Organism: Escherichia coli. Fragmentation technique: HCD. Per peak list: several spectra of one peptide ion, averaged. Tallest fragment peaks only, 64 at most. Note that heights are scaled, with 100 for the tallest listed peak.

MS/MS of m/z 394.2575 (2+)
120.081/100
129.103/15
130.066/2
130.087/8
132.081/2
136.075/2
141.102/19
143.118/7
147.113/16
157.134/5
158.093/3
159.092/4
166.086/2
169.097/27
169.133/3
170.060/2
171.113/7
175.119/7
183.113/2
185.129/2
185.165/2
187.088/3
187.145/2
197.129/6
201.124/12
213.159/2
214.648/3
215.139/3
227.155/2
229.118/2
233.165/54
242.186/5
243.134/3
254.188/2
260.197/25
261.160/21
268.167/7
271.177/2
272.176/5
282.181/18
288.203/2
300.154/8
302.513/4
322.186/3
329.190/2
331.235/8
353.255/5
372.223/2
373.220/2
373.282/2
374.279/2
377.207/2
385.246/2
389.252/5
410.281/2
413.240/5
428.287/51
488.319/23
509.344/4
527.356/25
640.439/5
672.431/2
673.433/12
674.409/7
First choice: FLVPALK, probability 0.99
Formula: C40H66N8O8
Monoisotopic mass: 786.5004 Da
Matched intensity: 72%
Backbone bonds with an ion: 6 of 6
Interpreted peaks: 120.081 is Imm-F | 129.103 is y1-H2O | 130.087 is y1-NH3 | 141.102 is internal PA-CO | 147.113 is y1 | 157.134 is internal AL-CO | 169.097 is internal PA | 169.133 is internal VP-CO | 185.129 is internal AL | 185.165 is internal LV-CO | 197.129 is internal VP | 213.159 is internal LV | 214.648 is y4^2 | 233.165 is a2 | 242.186 is y2-H2O | 260.197 is y2 | 261.160 is b2 | 268.167 is internal VPA | 282.181 is internal PAL | 331.235 is y3 | 410.281 is y4-H2O | 428.287 is y4 | 527.356 is y5 | 640.439 is y6